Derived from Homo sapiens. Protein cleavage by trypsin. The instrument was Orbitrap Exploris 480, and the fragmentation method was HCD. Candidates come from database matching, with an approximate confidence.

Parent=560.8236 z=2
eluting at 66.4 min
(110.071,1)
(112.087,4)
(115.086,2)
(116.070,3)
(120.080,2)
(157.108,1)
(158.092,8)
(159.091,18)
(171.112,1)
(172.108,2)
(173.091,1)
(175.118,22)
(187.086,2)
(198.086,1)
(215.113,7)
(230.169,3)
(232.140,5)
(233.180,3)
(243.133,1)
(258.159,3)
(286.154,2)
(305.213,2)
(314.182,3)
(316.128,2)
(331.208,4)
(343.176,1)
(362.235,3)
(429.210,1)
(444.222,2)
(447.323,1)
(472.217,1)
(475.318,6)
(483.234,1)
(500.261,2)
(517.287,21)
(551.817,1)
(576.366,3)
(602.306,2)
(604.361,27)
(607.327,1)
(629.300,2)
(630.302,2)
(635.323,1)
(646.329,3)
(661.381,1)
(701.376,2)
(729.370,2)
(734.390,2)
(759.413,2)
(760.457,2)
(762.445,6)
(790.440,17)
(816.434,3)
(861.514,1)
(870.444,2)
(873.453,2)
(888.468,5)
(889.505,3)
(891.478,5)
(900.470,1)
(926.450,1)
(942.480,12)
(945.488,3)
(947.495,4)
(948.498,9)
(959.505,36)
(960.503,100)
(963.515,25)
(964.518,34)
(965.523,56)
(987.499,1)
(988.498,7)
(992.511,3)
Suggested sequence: [+304.2071]-GLEWVGR (0.99)
Modifications: a TMTpro tag on the N-terminus
Molecular formula: C45[13C]7H82N12[15N]2O13
Precursor mass error: -3.1 ppm
Cleavages seen: 6 of 6
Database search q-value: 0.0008
Explained peaks: y1 = 175.118, y2 = 232.140, y3 = 331.208, y4 = 517.287, y5 = 646.329, y6 = 759.413, b1 = 362.235, b2 = 475.318, b3 = 604.361, b4 = 790.440, b5 = 889.505, y1-H2O = 157.108, y1-NH3 = 158.092, y2-NH3 = 215.113, y3-NH3 = 314.182, y4-NH3 = 500.261, y5-NH3 = 629.300, a2 = 447.323, a3 = 576.366, a4 = 762.445, a5 = 861.514, precursor-H2O++ = 551.817, internal-WVG = 343.176, internal-LEW = 429.210, internal-EWVG = 472.217, immonium R-NH3 = 112.087, immonium W = 159.091, cleaved tag = 305.213